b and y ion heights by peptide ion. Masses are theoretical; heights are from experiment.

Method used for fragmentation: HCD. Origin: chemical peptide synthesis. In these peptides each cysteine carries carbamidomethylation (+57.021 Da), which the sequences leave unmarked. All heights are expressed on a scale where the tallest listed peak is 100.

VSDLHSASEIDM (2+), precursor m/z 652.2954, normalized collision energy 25
265.085 Th, 100 (y2) / 1039.505 Th, 72 (b10) / 926.421 Th, 61 (b9) / 577.770 Th, 56 (b11++) / 150.058 Th, 46 (y1) /
1154.532 Th, 41 (b11) / 463.714 Th, 17 (b9++) / 710.347 Th, 14 (b7) / 552.278 Th, 9 (b5) / 797.379 Th, 9 (b8) /
520.256 Th, 7 (b10++) / 639.310 Th, 7 (b6) / 187.108 Th, 6 (b2) / 378.169 Th, 4 (y3) / 445.190 Th, 4 (y8++) /
1117.483 Th, 4 (y10) / 1204.515 Th, 3 (y11)

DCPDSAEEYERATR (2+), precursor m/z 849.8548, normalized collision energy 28
792.341 Th, 100 (y13++) / 606.286 Th, 37 (y10++) / 712.326 Th, 9 (y12++) / 175.119 Th, 3 (y1) / 276.065 Th, 3 (b2) /
503.305 Th, 3 (y4) / 462.730 Th, 2 (y7++) / 663.800 Th, 2 (y11++) / 795.411 Th, 2 (y6) / 347.204 Th, 1 (y3) /
924.453 Th, 1 (y7)

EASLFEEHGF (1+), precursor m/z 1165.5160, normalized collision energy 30
360.167 Th, 100 (y3) / 943.416 Th, 26 (b8) / 489.209 Th, 23 (y4) / 618.252 Th, 19 (y5) / 1000.437 Th, 17 (b9) /
765.320 Th, 15 (y6) / 288.119 Th, 11 (b3) / 878.404 Th, 11 (y7) / 965.436 Th, 11 (y8) / 806.357 Th, 10 (b7) /
677.314 Th, 9 (b6) / 401.203 Th, 6 (b4) / 548.271 Th, 5 (b5)

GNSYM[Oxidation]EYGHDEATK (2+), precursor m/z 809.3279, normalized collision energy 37
757.348 Th, 100 (y7) / 172.072 Th, 97 (b2) / 920.411 Th, 90 (y8) / 259.104 Th, 89 (b3) / 147.113 Th, 73 (y1) /
563.267 Th, 71 (y5) / 248.160 Th, 62 (y2) / 448.240 Th, 52 (y4) / 1049.453 Th, 52 (y9) / 700.326 Th, 49 (y6) /
319.198 Th, 38 (y3) / 1196.489 Th, 10 (y10) / 460.709 Th, 6 (y8++) / 598.748 Th, 5 (y10++)

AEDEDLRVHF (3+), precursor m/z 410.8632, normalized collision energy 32
336.203 Th, 100 (y5++) / 515.751 Th, 89 (y8++) / 786.426 Th, 76 (y6) / 671.399 Th, 68 (y5) / 303.145 Th, 65 (y2) /
166.086 Th, 62 (y1) / 201.087 Th, 54 (b2) / 558.315 Th, 37 (y4) / 458.238 Th, 36 (y7++) / 580.273 Th, 22 (y9++) /
393.716 Th, 21 (y6++) / 915.468 Th, 20 (y7) / 402.214 Th, 17 (y3) / 1030.495 Th, 12 (y8) / 316.114 Th, 9 (b3) /
279.661 Th, 2 (y4++)